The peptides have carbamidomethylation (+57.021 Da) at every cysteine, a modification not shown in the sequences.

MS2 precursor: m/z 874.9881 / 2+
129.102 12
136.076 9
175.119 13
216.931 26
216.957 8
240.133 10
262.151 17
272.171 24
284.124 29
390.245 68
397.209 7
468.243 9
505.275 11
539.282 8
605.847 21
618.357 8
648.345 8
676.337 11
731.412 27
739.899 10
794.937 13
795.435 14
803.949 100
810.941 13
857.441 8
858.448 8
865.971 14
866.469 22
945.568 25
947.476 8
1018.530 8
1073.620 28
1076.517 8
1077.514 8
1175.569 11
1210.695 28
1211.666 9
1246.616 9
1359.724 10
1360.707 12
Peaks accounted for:
y3: 390.25
y4: 505.28
y5: 618.36
y8: 945.57
y9: 1073.62
y10: 1210.70
y10 2+: 605.85
y14 2+: 803.95
b3: 240.13
b6: 539.28
b7: 676.34
b10: 1018.53
b13: 1359.72
y1-H2O: 129.10
y14-H2O 2+: 794.94
y14-NH3 2+: 795.44
a7: 648.35
prec-H2O 2+: 865.97
prec-NH3 2+: 866.47
internal PAD: 284.12
internal PADL: 397.21
Matches:
1. AAPADLHQTLLIDSRK (0.99)
Modifications: none
Elemental formula: C76H129N23O24
Theoretical neutral mass: 1747.9581 Da
Error: +2.0 ppm
Intensity explained: 66%
Cleavages seen: 9 of 15
Stretches of unproven order: A4-L6, T9-L10, S14-K16

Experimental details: Protein cleavage by trypsin. Data were collected with HCD fragmentation on Q Exactive HF-X.